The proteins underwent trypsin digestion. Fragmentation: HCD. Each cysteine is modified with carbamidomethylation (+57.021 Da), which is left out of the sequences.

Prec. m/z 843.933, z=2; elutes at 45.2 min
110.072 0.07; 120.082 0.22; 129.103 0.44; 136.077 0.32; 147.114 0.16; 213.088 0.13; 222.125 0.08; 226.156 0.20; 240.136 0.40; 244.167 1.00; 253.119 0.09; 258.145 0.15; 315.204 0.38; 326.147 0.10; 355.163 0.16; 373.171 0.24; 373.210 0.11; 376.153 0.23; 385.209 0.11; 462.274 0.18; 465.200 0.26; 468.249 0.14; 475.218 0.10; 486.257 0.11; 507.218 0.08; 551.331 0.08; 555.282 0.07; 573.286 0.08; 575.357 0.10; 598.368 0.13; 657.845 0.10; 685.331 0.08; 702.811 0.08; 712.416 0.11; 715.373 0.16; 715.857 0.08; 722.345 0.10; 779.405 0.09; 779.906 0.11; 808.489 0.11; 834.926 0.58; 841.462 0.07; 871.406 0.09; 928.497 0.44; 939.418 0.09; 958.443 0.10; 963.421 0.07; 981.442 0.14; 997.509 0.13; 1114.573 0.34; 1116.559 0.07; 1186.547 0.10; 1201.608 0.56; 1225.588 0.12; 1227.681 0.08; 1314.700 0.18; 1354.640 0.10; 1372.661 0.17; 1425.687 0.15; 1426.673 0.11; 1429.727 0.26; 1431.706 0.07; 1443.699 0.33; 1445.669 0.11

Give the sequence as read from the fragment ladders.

Precursor at m/z 843.933 and 2+, hence neutral mass 1685.851 Da.

The y ladder begins at 19.018 (water plus a proton) and is read from the C-terminus:
y1 147.114: +128.096 = K
y2 244.167: +97.053 = P
y3 315.204: +71.037 = A
y4 462.274: +147.070 = F
y5 575.357: +113.083 = L/I
y6 712.416: +137.059 = H
y7 841.462: +129.046 = E
y8 928.497: +87.035 = S
y9 1114.573: +186.076 = W
y10 1201.608: +87.035 = S
y11 1314.700: +113.092 = L/I
y12 1429.727: +115.027 = D
From the last y ion to the intact peptide (MH+): 257.13 = tentatively A + W, or E + K, or R + T, order unknown

Starting from a proton (1.007), the b series reads from the N-terminus:
b2 258.145: +257.138 = tentatively E + K, or R + T, order unknown
b3 373.171: +115.026 = D
b4 486.257: +113.086 = L/I
b5 573.286: +87.029 = S
b 1225.588: +652.302 = a gap (residues unknown)
b 1372.661: +147.073 = F
b 1443.699: +71.038 = A
Delta (MH+ - H2O - last b): 225.15 = tentatively K + P, order unknown

Partial sequence: [257.138 Da]DLSWSEHLFAPK. Any L could be I.

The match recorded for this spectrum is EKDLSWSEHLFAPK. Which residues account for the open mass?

257.138 = EK (calculated 257.138)
Calculated mass 1685.841 Da; observed 1685.851 Da.

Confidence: 99%
Peak identities: 110.072 -> imm(H); 120.082 -> imm(F); 129.103 -> y1-H2O; 147.114 -> y1; 226.156 -> y2-H2O; 240.136 -> b2-H2O; 244.167 -> y2; 258.145 -> b2; 315.204 -> y3; 355.163 -> b3-H2O; 373.171 -> b3; 462.274 -> y4; 468.249 -> b4-H2O; 486.257 -> b4; 555.282 -> b5-H2O; 573.286 -> b5; 575.357 -> y5; 657.845 -> y11^2+; 712.416 -> y6; 715.373 -> y12^2+; 722.345 -> b12^2+; 779.405 -> y13^2+; 779.906 -> y13^2+ isotope; 834.926 -> precursor-H2O^2+; 841.462 -> y7; 928.497 -> y8; 1114.573 -> y9; 1201.608 -> y10; 1225.588 -> b10; 1314.700 -> y11; 1354.640 -> b11-H2O; 1372.661 -> b11; 1425.687 -> b12-H2O; 1426.673 -> b12-NH3; 1429.727 -> y12; 1443.699 -> b12